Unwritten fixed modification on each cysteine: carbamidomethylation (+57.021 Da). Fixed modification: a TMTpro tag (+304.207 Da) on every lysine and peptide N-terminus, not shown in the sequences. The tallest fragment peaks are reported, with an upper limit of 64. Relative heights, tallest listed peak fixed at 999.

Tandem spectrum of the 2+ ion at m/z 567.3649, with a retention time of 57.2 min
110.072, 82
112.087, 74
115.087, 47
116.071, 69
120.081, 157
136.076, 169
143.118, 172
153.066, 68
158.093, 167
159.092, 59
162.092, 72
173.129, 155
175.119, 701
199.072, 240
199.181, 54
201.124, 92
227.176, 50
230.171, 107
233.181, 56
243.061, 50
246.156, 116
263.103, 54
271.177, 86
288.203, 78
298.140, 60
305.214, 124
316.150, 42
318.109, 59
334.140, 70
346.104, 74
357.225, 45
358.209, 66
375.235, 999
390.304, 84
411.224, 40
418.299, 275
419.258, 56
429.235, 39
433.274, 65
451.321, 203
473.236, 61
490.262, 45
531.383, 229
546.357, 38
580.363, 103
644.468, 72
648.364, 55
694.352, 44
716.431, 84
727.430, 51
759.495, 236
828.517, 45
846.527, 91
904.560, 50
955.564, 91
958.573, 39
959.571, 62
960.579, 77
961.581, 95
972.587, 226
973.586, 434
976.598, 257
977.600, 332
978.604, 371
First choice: LLLDSLR
ID confidence: firm
Formula: C45[13C]7H93N11[15N]2O14; Theoretical neutral mass: 1132.7140 Da; Intensity explained: 44%; Cleavages seen: 6 of 6; Protein: Alpha-1,6-mannosyl-glycoprotein 2-beta-N-acetylglucosaminyltransferase (MGAT2, Q10469); Location: 133-139; Taxon: Homo sapiens; Precursor neutral mass: 1132.715 Da; Residues whose order the peaks leave open: none
Explained peaks: R-NH3 immonium = 112.087, y1-NH3 = 158.093, y1 = 175.119, y2-NH3 = 271.177, y2 = 288.203, int(LDS-H2O) = 298.140, cleaved tag = 305.214, int(LDS) = 316.150, y3-H2O = 357.225, y3-NH3 = 358.209, y3 = 375.235, a1 = 390.304, b1 = 418.299, int(LLDS) = 429.235, y4-NH3 = 473.236, y4 = 490.262, b2 = 531.383, b3 = 644.468, y6 = 716.431, b4 = 759.495, b5-H2O = 828.517, b5 = 846.527

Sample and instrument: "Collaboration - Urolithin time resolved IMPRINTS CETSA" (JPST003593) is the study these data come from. Organism(s): Homo sapiens. The protein sample was treated with trypsin for digestion. The peptide ions were fragmented by HCD; the mass spectrometer was Q Exactive.